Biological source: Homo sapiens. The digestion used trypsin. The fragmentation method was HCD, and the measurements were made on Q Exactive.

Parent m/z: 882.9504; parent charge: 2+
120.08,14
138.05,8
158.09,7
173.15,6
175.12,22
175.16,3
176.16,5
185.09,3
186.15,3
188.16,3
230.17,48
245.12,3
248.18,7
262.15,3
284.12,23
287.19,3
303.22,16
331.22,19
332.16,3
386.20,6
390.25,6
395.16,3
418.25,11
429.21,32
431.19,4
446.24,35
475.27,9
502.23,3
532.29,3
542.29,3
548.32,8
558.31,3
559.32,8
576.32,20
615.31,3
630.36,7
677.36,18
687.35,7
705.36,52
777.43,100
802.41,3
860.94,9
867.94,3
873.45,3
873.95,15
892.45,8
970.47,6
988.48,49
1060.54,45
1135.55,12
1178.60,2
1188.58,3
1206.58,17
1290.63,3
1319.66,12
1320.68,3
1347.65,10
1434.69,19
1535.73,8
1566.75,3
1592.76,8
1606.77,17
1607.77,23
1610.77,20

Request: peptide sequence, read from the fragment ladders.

The precursor's neutral mass is 1763.886 Da, given m/z 882.9504 and charge 2+.

y ladder, read from the C-terminal end, beginning with water plus a proton (19.018):
y1 175.12: +156.10 = R
y2 262.15: +87.03 = S
y4 446.24: +184.09 = tentatively P + S, order unknown
y5 559.32: +113.08 = L/I
y6 630.36: +71.04 = A
y7 777.43: +147.07 = F
y8 892.45: +115.02 = D
y10 1060.54: +168.09 = tentatively A + P, order unknown
y12 1290.63: +230.09 = tentatively E + T, or M + V, order unknown
y13 1347.65: +57.02 = G
y14 1434.69: +87.04 = S
Whole peptide (MH+) minus the last y ion: 330.20 = T with the terminal +229.16

b series, N-terminal end first, starting from the mass of a proton (1.007):
b1 331.22: +330.21 = T with the terminal +229.16
b2 418.25: +87.03 = S
b3 475.27: +57.02 = G
b4 576.32: +101.05 = T
b5 705.36: +129.04 = E
b6 802.41: +97.05 = P
b7 873.45: +71.04 = A
b8 988.48: +115.03 = D
b9 1135.55: +147.07 = F
b10 1206.58: +71.03 = A
b11 1319.66: +113.08 = L/I

What the steps support is (+229.16)-TSGTEPADFAL(184.09 Da)SR; they leave the rest open. L = Leu or Ile.

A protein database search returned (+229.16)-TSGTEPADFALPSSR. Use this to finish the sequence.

The gap of 184.09 is PS, calculated 184.085.
Calculated mass 1763.889 Da; observed 1763.886 Da.

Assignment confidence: high, 99%
Peaks accounted for:
  175.12 y1
  262.15 y2
  446.24 y4
  559.32 y5
  630.36 y6
  777.43 y7
  892.45 y8
  1060.54 y10
  1290.63 y12
  1347.65 y13
  1434.69 y14
  331.22 b1
  418.25 b2
  475.27 b3
  576.32 b4
  705.36 b5
  802.41 b6
  873.45 b7
  988.48 b8
  1135.55 b9
  1206.58 b10
  1319.66 b11
  158.09 y1-NH3
  245.12 y2-NH3
  332.16 y3-NH3
  429.21 y4-NH3
  542.29 y5-NH3
  558.31 b4-H2O
  687.35 b5-H2O
  970.47 b8-H2O
  1188.58 b10-H2O
  303.22 a1
  390.25 a2
  548.32 a4
  677.36 a5
  873.95 p-H2O(2+)
  185.09 int(PS)
  284.12 int(PAD)
  431.19 int(PADF)
  502.23 int(PADFA)
  615.31 int(PADFAL)
  120.08 imm. F
  230.17 whole tag